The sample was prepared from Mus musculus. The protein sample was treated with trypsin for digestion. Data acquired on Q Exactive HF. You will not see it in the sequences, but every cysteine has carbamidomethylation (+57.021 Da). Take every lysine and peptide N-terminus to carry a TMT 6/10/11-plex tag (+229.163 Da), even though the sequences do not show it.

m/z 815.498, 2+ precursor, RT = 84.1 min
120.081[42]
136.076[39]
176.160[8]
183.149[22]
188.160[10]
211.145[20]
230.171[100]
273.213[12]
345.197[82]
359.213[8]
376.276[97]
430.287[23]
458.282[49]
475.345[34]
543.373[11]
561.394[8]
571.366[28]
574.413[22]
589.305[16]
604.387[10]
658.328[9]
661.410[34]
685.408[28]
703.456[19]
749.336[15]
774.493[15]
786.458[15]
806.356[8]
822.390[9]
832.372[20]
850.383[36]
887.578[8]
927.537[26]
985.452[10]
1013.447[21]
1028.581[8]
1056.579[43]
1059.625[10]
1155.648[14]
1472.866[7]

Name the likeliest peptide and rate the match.
DLLNELEVVK
Certainty: firm

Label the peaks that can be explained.
ion	m/z
tag ion	230.171
b1	345.197
y1	376.276
a2	430.287
b2	458.282
y2	475.345
a3	543.373
b3	571.366
y3	574.413
b4	685.408
y4	703.456
b6	927.537
a7	1028.581
b7	1056.579
y7	1059.625
b8	1155.648